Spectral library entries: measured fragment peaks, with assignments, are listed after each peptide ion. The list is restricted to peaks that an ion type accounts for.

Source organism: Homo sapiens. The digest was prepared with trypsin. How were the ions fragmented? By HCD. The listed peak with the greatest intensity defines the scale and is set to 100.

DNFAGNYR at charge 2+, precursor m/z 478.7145
> 120.081: I = 27 = Imm-F
> 136.075: I = 9 = Imm-Y
> 175.118: I = 9 = y1
> 191.117: I = 4 = internal FA-28
> 202.082: I = 13 = a2
> 212.066: I = 8 = b2-18
> 213.050: I = 12 = b2-17
> 219.112: I = 2 = internal FA
> 230.077: I = 63 = b2
> 243.106: I = 1 = internal AGN
> 321.155: I = 4 = y2-17
> 338.180: I = 4 = y2
> 349.150: I = 2 = a3
> 359.136: I = 1 = b3-18
> 360.118: I = 7 = b3-17
> 364.182: I = 2 = y6(2+)
> 377.145: I = 8 = b3
> 435.195: I = 2 = y3-17
> 452.226: I = 5 = y3
> 470.198: I = 2 = prec-17(2+)
> 492.218: I = 4 = y4-17
> 509.245: I = 100 = y4
> 563.257: I = 2 = y5-17
> 580.282: I = 94 = y5
> 710.329: I = 2 = y6-17
> 727.350: I = 58 = y6
> 824.365: I = 2 = y7-17
Confidence: high